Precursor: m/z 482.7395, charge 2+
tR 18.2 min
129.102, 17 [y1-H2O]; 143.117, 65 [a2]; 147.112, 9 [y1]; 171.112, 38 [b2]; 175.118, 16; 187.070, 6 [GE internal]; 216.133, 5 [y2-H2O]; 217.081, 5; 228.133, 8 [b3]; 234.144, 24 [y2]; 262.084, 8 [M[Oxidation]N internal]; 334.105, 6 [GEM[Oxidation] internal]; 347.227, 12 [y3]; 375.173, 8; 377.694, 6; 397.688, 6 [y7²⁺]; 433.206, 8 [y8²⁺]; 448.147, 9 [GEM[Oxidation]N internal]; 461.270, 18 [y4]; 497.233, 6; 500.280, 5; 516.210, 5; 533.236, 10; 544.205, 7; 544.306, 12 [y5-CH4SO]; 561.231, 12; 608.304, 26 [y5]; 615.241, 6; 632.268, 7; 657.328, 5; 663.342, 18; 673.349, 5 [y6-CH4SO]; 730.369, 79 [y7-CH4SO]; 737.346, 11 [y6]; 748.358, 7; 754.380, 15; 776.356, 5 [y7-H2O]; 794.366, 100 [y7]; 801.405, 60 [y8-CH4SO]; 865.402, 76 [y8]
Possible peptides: {"VAGEM[Oxidation]NLSK": 0.99}
Precursor mass error: -5.3 ppm
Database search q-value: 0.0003
Residues whose order the peaks leave open: none

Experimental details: Protease: trypsin. Tandem mass spectra were obtained on Orbitrap Fusion Lumos by means of HCD fragmentation.